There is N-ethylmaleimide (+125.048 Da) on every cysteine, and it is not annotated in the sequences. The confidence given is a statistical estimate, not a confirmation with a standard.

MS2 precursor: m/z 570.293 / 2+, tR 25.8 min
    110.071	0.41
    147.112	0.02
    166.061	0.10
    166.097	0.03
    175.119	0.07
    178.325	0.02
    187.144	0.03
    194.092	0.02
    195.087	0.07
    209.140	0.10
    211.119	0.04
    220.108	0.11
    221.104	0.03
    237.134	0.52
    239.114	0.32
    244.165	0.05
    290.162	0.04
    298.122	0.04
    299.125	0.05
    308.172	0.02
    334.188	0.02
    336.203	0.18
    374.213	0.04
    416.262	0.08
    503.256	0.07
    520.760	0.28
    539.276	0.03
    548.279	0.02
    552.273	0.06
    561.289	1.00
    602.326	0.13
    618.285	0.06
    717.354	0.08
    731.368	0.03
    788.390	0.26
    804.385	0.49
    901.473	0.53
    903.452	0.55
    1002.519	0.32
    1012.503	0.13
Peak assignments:
y1+ 175.119
y3+ 374.213
y4+ 503.256
y5+ 618.285
y6+ 731.368
y7+ 788.390
y8+ 901.473
y9+ 1002.519
b2+ 239.114
b2-H2O+ 221.104
b3-H2O+ 334.188
a2+ 211.119
precursor-H2O++ 561.289
Imm-H 110.071
Proposed sequence: HTIGIDEAQR
Certainty: secure
Elemental formula: C47H78N16O17
Calculated mass: 1138.5731 Da
Share of listed intensity explained: 49%
Bonds covered: 8 of 9

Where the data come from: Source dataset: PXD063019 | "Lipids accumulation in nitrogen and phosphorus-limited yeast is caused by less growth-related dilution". Species listed for the study: Yarrowia lipolytica and Rhodotorula toruloides. Conditions of this sample: strain: IFO0880; material: cells; method: label-free data-dependent acquisition, Orbitrap Fusion Lumos. Digestion: trypsin. MS/MS fragmentation: HCD.